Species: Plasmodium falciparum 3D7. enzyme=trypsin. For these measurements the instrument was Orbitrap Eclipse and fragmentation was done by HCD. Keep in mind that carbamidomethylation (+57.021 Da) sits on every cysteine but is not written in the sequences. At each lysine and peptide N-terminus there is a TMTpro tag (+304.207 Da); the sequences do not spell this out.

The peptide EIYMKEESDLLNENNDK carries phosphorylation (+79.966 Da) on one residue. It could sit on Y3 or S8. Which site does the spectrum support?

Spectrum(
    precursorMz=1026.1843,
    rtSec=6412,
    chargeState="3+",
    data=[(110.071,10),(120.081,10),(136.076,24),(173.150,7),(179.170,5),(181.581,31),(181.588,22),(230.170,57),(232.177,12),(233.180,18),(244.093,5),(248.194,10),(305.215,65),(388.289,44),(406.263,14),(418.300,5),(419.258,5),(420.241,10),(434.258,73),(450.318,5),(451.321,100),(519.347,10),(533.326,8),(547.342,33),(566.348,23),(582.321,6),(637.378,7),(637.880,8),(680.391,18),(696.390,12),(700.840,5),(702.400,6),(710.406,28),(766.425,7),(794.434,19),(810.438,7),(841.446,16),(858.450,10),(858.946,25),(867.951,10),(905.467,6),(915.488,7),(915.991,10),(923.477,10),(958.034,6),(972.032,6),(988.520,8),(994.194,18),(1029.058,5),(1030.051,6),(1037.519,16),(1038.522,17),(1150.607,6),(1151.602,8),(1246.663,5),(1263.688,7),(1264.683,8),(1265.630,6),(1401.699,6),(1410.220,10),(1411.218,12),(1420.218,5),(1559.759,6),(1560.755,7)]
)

The assignment to S8 agrees with b5++ at 637.378, b3 at 710.406 and b4 at 841.446, while the assignment to Y3 does not. It is on S8, making the peptide EIYMKEES(ph)DLLNENNDK.

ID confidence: 99%
Peak assignments: y1 at 451.321, y2 at 566.348, y3 at 680.391, y4 at 794.434, y5 at 923.477, y6 at 1037.519, y7 at 1150.607, y8 at 1263.688, b1 at 434.258, b2 at 547.342, b3 at 710.406, b4 at 841.446, b5++ at 637.378, b7++ at 766.425, y5-H2O at 905.467, y8-NH3 at 1246.663, b9-H3PO4++ at 858.450, a1 at 406.263, a2 at 519.347, NE internal at 244.093, immonium Y at 136.076, intact tag at 305.215, b5++ M+1 at 637.880, y6 M+1 at 1038.522, y7 M+1 at 1151.602, y8 M+1 at 1264.683